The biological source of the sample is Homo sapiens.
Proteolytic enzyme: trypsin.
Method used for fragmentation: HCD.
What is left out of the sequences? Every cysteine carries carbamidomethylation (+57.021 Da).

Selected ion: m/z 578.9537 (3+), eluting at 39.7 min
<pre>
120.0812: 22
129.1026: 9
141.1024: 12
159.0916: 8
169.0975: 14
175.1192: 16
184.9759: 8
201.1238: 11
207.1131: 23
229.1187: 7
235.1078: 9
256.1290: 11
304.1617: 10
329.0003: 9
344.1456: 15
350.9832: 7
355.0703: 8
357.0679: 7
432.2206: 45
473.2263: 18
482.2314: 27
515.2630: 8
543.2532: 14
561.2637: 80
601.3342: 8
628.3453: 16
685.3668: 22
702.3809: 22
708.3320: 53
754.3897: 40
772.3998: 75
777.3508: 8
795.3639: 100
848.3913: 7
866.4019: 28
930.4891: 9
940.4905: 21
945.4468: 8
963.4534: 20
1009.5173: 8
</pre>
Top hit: KAEWLGSPASFEQER
Estimated confidence: confident
Mods: none
Elemental formula: C77H115N21O25
Monoisotopic mass: 1733.8373 Da
Species: Homo sapiens
Observed mass: 1733.839 Da
Stretches of unproven order: K1-W4
Matched peaks:
m/z 120.0812: imm. F
m/z 141.1024: internal PA-CO
m/z 159.0916: imm. W
m/z 169.0975: internal PA
m/z 175.1192: y1
m/z 207.1131: internal SF-CO
m/z 235.1078: internal SF
m/z 256.1290: internal SPA
m/z 304.1617: y2
m/z 432.2206: y3
m/z 473.2263: y8-H2O++
m/z 482.2314: y8++
m/z 515.2630: b4
m/z 543.2532: y4-H2O
m/z 561.2637: y4
m/z 628.3453: b5
m/z 685.3668: b6
m/z 708.3320: y5
m/z 754.3897: b7-H2O
m/z 772.3998: b7
m/z 777.3508: y6-H2O
m/z 795.3639: y6
m/z 848.3913: y7-H2O
m/z 866.4019: y7
m/z 940.4905: b9
m/z 945.4468: y8-H2O
m/z 963.4534: y8
m/z 1009.5173: b10-H2O